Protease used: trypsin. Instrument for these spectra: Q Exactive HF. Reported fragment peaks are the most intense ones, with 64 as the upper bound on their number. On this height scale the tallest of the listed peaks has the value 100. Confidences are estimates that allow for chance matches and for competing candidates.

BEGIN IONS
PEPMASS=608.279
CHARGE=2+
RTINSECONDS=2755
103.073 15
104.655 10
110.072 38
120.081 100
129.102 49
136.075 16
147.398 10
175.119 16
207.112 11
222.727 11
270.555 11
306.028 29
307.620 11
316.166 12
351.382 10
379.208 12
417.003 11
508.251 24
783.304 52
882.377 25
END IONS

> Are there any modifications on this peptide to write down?
Yes, it has carbamidomethylation on C5.

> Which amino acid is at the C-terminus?
Arginine, R.

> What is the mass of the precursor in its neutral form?
1214.543 Da. Working: subtract the proton mass 1.00728 from the m/z, then multiply by 2.

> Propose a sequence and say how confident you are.
1) VSFVC[Carbamidomethyl]DEGFR (prob. 99%)

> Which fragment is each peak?
120.081: immonium F, 175.119: y1, 316.166: b3-H2O, 379.208: y3, 508.251: y4, 783.304: y6, 882.377: y7

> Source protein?
Complement receptor type 1 (CR1, P17927), residues 1282 to 1291.

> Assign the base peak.
At m/z 120.081 the ion is immonium F, which denotes the immonium ion of phenylalanine.

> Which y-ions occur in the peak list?
y1, y3, y4, y6 and y7.